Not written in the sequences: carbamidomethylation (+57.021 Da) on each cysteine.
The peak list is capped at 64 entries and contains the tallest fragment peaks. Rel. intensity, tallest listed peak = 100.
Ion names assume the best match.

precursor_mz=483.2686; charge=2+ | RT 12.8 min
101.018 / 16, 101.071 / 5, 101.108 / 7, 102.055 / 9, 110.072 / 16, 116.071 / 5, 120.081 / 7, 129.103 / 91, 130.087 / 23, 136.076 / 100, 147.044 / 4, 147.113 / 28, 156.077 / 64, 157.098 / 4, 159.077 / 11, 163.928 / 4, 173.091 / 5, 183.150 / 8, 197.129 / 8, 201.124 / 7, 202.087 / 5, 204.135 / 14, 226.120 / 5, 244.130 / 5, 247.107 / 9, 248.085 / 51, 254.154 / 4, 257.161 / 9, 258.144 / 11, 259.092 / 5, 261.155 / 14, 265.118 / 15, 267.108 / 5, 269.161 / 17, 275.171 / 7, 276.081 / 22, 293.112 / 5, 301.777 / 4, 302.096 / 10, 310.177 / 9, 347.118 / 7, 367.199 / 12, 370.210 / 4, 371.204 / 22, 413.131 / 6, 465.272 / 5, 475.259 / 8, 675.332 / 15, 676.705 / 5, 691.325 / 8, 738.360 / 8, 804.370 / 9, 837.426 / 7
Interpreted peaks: 147.113 is y1 +K, 204.135 is y2 +G, 367.199 is y3 +Y, 738.360 is y6 +EEI, 837.426 is y7 +V, 129.103 is y1-H2O, 130.087 is y1-NH3, 101.108 is a1, 102.055 is E immonium, 136.076 is Y immonium
First choice: KVEEIYGK 80%

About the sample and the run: Proteolysis was carried out with trypsin. The measurements used Q Exactive HF as the mass spectrometer and HCD for fragmentation.